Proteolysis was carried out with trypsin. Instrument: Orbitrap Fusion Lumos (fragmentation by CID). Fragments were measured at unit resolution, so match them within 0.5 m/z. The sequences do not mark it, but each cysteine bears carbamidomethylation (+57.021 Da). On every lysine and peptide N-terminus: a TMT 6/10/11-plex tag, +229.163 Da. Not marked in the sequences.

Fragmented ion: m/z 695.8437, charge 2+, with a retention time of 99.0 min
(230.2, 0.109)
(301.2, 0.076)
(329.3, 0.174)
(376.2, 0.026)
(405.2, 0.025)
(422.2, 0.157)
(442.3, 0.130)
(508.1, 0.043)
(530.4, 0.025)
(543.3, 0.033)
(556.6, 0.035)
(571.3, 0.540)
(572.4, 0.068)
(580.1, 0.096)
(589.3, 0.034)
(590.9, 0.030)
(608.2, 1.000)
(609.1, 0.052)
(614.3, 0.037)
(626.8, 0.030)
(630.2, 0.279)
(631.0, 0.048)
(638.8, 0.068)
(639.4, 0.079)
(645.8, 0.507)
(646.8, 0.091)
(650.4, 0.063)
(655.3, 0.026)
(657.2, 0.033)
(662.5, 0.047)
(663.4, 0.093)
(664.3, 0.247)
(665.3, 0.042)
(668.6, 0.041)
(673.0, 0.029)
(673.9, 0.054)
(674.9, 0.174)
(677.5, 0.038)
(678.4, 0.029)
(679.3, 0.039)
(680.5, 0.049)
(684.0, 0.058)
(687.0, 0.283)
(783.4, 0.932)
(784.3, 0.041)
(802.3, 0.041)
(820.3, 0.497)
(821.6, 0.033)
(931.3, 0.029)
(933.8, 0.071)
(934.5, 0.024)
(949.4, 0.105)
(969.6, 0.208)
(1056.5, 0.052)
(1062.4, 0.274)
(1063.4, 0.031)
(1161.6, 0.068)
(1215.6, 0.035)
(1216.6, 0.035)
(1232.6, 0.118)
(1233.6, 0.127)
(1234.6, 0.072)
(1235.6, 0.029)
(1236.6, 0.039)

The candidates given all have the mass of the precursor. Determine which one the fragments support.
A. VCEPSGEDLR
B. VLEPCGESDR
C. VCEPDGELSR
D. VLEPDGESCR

VLEPDGESCR, option D.

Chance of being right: 99%
Fragment ions:
- 422.2: y3+ +SCR
- 608.2: y5+ +GE
- 820.3: y7+ +PD
- 949.4: y8+ +E
- 1062.4: y9+ +L
- 329.3: b1+ +V
- 442.3: b2+ +L
- 571.3: b3+ +E
- 783.4: b5+ +PD
- 969.6: b7+ +GE
- 1056.5: b8+ +S
- 1216.6: b9+ +C
- 405.2: y3-NH3+
- 802.3: y7-H2O+
- 931.3: y8-H2O+
- 650.4: b4-H2O+
- 301.2: a1+
- 543.3: a3+
- 687.0: p-H2O++
- 572.4: b3+ 13C
- 609.1: y5+ 13C
- 784.3: b5+ 13C
- 1063.4: y9+ 13C